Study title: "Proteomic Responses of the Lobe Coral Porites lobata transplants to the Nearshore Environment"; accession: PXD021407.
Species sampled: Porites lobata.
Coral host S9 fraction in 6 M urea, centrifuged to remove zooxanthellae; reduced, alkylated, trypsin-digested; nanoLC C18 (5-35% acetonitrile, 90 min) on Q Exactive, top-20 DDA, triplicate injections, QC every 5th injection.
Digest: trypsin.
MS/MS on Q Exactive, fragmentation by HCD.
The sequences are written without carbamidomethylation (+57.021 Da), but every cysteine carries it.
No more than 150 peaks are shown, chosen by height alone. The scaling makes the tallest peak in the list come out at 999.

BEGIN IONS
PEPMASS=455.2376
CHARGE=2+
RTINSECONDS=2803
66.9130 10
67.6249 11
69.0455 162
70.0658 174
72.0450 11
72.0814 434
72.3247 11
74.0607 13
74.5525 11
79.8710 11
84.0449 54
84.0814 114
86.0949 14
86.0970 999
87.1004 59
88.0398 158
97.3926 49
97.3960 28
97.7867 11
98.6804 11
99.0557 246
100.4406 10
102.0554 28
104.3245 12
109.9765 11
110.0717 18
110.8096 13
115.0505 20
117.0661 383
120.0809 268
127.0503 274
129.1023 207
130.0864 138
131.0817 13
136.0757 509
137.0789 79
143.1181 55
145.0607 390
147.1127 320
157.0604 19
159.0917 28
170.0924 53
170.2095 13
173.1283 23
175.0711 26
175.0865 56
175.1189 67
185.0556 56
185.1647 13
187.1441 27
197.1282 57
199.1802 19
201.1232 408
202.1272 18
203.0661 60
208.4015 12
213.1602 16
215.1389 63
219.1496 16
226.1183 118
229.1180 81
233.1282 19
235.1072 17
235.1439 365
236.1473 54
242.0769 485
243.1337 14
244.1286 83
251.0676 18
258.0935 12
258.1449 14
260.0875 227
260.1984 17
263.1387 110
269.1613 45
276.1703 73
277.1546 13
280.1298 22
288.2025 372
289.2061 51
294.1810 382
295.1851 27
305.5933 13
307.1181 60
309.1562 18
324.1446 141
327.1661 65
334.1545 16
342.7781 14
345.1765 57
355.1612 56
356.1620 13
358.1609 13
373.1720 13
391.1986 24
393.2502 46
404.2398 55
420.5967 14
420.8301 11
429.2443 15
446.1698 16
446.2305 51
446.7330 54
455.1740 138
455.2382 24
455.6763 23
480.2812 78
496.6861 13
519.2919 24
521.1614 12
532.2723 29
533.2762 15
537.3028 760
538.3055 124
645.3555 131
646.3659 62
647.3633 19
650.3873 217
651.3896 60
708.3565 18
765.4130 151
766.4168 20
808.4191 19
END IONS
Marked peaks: [(72.0814, "immonium V"), (84.0814, "immonium K-NH3"), (86.0970, "immonium L/I"), (87.1004, "immonium L/I M+1"), (88.0398, "immonium D"), (117.0661, "a2"), (120.0809, "immonium F"), (127.0503, "b2-H2O"), (129.1023, "y1-H2O"), (130.0864, "y1-NH3"), (145.0607, "b2"), (147.1127, "y1"), (175.0711, "internal SD-CO"), (185.0556, "internal SD-H2O"), (201.1232, "internal DI-CO"), (202.1272, "internal DI-CO M+1"), (203.0661, "internal SD"), (226.1183, "internal GSV-H2O"), (229.1180, "internal DI"), (242.0769, "b3-H2O"), (244.1286, "internal GSV"), (258.1449, "internal IGS"), (260.0875, "b3"), (276.1703, "y2-H2O"), (277.1546, "y2-NH3"), (294.1810, "y2"), (295.1851, "y2 M+1"), (345.1765, "a4"), (355.1612, "b4-H2O"), (356.1620, "b4-H2O M+1"), (373.1720, "b4"), (391.1986, "internal GSVF"), (393.2502, "y3"), (446.2305, "parent-H2O^2"), (446.7330, "parent-H2O^2 M+1"), (455.2382, "parent^2"), (480.2812, "y4"), (519.2919, "y5-H2O"), (537.3028, "y5"), (538.3055, "y5 M+1"), (650.3873, "y6"), (651.3896, "y6 M+1"), (765.4130, "y7"), (766.4168, "y7 M+1")]
Candidate: GSDIGSVFK
Match confidence: secure, 99%
Calculated mass: 908.4603 Da; Precursor mass error: +0.3 ppm; Matched intensity: 65%; Cleavages seen: 7 of 8; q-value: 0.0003; Protein match: Arginine kinase (PLOB_00011078, A0ABN8QZ33); Protein positions: 630-638